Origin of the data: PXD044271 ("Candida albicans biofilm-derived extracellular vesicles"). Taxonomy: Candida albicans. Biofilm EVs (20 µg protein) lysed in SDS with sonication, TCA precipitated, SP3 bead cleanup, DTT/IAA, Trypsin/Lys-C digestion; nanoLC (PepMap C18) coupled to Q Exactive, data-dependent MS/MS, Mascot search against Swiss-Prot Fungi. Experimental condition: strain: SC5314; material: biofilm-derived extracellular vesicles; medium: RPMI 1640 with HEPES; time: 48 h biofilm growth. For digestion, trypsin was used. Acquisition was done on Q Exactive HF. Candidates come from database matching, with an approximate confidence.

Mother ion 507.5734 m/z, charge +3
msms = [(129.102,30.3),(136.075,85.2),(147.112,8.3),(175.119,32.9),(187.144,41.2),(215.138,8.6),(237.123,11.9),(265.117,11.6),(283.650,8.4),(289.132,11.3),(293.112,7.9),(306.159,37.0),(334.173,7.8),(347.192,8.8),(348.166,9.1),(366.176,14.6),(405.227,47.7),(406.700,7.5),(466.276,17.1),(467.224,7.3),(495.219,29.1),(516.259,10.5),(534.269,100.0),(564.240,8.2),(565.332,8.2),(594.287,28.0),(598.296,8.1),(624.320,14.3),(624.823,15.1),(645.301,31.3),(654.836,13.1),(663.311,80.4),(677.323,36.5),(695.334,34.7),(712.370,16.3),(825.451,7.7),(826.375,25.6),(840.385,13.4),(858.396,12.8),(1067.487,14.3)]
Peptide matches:
  LDHEVTYEEVMR - confident
PTMs: none | Calculated monoisotopic mass: 1519.6977 Da | Mass error: +0.4 ppm | Bonds covered: 9 of 11 | Taxon: Candida albicans | Order not fixed by the main ion series: L1-H3
Labelled peaks: Y immonium 136.075; y1 175.119; internal TY-CO 237.123; internal TY 265.117; y2-NH3 289.132; internal YE 293.112; y2 306.159; b6++ 348.166; b3 366.176; y3 405.227; a4 467.224; b4 495.219; y4-H2O 516.259; y4 534.269; b5 594.287; y5-H2O 645.301; y5 663.311; b6-H2O 677.323; b6 695.334; y6 826.375; b7-H2O 840.385; b7 858.396